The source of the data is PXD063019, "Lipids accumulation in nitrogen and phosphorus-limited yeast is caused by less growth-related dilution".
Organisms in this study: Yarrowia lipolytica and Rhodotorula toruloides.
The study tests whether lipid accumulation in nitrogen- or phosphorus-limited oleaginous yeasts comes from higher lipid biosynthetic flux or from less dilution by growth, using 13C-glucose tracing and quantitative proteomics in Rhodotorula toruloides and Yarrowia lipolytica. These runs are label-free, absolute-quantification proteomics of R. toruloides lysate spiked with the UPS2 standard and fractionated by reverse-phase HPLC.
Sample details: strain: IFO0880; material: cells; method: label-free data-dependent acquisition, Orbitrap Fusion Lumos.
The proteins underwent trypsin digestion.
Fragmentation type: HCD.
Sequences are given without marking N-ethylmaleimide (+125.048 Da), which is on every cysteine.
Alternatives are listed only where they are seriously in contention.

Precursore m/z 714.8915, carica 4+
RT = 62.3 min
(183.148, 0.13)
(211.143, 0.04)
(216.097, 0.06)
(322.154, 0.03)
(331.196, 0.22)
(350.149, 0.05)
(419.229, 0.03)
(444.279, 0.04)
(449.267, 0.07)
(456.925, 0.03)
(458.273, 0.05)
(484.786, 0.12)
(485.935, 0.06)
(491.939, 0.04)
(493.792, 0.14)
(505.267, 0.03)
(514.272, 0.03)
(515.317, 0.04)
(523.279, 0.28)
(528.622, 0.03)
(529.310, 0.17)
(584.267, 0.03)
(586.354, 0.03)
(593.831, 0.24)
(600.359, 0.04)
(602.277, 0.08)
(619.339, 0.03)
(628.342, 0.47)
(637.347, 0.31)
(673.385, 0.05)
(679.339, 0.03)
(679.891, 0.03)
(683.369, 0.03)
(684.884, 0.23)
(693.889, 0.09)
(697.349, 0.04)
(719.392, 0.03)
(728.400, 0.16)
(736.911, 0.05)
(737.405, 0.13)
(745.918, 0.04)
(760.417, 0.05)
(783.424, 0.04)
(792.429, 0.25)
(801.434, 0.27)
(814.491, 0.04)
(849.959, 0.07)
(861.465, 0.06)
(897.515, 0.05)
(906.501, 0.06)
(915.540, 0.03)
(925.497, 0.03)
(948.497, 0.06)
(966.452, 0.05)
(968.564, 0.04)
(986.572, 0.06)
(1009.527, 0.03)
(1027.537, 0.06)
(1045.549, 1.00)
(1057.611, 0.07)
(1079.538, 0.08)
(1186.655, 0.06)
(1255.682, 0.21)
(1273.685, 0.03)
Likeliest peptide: LIHHVLTTAAESLSQPLPSTSSAAIPSK 0.99
Molecular formula: C126H210N34O41; Calculated mass: 2855.5393 Da; Backbone bonds with an ion: 20 of 27; Observed mass: 2855.537 Da
Labelled peaks: 331.196 = y(3)+ | 444.279 = y(4)+ | 515.317 = y(5)+ | 586.354 = y(6)+ | 673.385 = y(7)+ | 760.417 = y(8)+ | 861.465 = y(9)+ | 948.497 = y(10)+ | 1045.549 = y(11)+ | 523.279 = y(11)++ | 1255.682 = y(13)+ | 628.342 = y(13)++ | 792.429 = y(16)++ | 600.359 = b(5)+ | 814.491 = b(7)+ | 915.540 = b(8)+ | 458.273 = b(8)++ | 986.572 = b(9)+ | 493.792 = b(9)++ | 1057.611 = b(10)+ | 529.310 = b(10)++ | 1186.655 = b(11)+ | 593.831 = b(11)++ | 1273.685 = b(12)+ | 637.347 = b(12)++ | 693.889 = b(13)++ | 737.405 = b(14)++ | 491.939 = b(14)+++ | 801.434 = b(15)++ | 849.959 = b(16)++ | 906.501 = b(17)++ | 1027.537 = y(11)-H2O+ | 514.272 = y(11)-H2O++ | 619.339 = y(13)-H2O++ | 683.369 = y(14)-H2O++ | 783.424 = y(16)-H2O++ | 449.267 = b(8)-H2O++ | 968.564 = b(9)-H2O+ | 484.786 = b(9)-H2O++ | 684.884 = b(13)-H2O++ | 728.400 = b(14)-H2O++ | 183.148 = internal PL-CO | 211.143 = internal PL | 216.097 = internal SQ